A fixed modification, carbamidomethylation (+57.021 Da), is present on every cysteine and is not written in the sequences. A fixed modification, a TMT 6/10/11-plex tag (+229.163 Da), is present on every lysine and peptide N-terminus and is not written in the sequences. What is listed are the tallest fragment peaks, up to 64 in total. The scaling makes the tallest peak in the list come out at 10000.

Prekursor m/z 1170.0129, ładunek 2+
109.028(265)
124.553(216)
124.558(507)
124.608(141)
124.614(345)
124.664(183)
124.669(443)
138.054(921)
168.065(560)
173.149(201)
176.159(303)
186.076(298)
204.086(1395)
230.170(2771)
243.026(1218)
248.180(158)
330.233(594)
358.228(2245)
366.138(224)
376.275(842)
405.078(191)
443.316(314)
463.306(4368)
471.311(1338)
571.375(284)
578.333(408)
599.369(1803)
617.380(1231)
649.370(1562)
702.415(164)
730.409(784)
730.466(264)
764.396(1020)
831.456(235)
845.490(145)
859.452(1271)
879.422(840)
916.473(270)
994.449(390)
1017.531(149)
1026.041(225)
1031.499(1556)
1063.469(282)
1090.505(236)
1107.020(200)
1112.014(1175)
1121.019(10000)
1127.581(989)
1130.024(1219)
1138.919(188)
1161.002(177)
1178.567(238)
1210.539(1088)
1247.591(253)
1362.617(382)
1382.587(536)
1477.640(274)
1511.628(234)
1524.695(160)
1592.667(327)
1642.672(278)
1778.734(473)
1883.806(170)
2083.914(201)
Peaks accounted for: 376.28 y1, 463.31 y2, 578.33 y3, 649.37 y4, 764.40 y5, 879.42 y6, 994.45 y7, 358.23 b1, 471.31 b2, 599.37 b3, 730.41 b4, 859.45 b5, 916.47 b6, 1031.50 b7, 1178.57 b8, 1063.47 y8-H3PO4, 1210.54 y9-H3PO4, 1382.59 y11-H3PO4, 1511.63 y12-H3PO4, 1642.67 y13-H3PO4, 1883.81 y15-H3PO4, 1247.59 b9-H3PO4, 1362.62 b10-H3PO4, 1477.64 b11-H3PO4, 1592.67 b12-H3PO4, 1778.73 b14-H3PO4, 330.23 a1, 443.32 a2, 571.38 a3, 702.42 a4, 831.46 a5, 1121.02 precursor-H3PO4^2, 1161.00 precursor-H2O^2, 230.17 cleaved tag
Sequences that fit:
- QLQMEGDFS[+79.9663]DDDADSK (prob. 0.99)
Mods: phosphorylation on S9; Theoretical neutral mass: 2338.0078 Da; Bonds covered: 15 of 15; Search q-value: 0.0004; Source protein: Myosin-10 isoform X1 (myh10, A0A8M3BA62); Organism: Danio rerio

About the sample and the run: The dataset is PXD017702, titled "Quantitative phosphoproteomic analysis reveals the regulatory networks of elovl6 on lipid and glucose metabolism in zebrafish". Sample organism: Danio rerio. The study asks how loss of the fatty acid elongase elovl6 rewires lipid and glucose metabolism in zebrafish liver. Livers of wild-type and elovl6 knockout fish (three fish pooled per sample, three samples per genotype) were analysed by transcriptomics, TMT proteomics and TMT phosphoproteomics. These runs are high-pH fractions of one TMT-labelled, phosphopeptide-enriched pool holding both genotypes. The sample: material: liver; extract: IMAC phosphopeptide enrichment; tmt mix: wild type and elovl6 knockout livers. Protease used: trypsin. The peptide ions were fragmented by HCD; the mass spectrometer was Q Exactive Plus.